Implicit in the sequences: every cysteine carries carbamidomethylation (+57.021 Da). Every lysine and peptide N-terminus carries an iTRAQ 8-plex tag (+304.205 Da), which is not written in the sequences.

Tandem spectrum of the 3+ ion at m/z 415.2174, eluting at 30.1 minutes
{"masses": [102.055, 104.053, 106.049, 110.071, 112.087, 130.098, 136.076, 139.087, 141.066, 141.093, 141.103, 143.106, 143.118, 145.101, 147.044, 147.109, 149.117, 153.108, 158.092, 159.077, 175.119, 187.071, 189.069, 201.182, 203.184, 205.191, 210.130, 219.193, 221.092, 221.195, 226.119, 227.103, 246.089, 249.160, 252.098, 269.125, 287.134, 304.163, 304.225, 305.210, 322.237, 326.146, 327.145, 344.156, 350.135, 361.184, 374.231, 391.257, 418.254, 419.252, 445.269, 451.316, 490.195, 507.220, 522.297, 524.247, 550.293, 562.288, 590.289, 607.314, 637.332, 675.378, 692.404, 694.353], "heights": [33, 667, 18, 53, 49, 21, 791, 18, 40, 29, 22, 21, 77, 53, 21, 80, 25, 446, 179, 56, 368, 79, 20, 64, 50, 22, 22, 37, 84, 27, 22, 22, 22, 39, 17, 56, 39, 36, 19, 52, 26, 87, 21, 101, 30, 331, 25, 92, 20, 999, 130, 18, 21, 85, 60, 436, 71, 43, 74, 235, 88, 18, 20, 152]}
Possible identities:
1. NMGLYGER	0.99
Modifications: only the fixed ones | Error: -2.4 ppm | Share of listed intensity explained: 74% | Bond coverage: 7 of 7 | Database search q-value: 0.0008 | Order taken from the database: none
Labelled peaks:
102.055 → imm E
104.053 → imm M
112.087 → imm R-NH3
136.076 → imm Y
158.092 → y1-NH3
159.077 → int. GE-CO
175.119 → y1
187.071 → int. GE
189.069 → int. MG
221.092 → int. YG
287.134 → y2-NH3
304.163 → y2
344.156 → y3-NH3
350.135 → int. YGE
361.184 → y3
391.257 → a1
419.252 → b1
507.220 → y4-NH3
522.297 → a2
524.247 → y4
550.293 → b2
590.289 → b3-NH3
607.314 → b3
637.332 → y5
694.353 → y6

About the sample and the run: Sample origin: Capra hircus. Recorded for this sample: strain: Anhui white goat; material: ovary; itraq mix: prepubertal and pubertal ovaries. Protease for the digest: trypsin. MS/MS acquired on Q Exactive HF.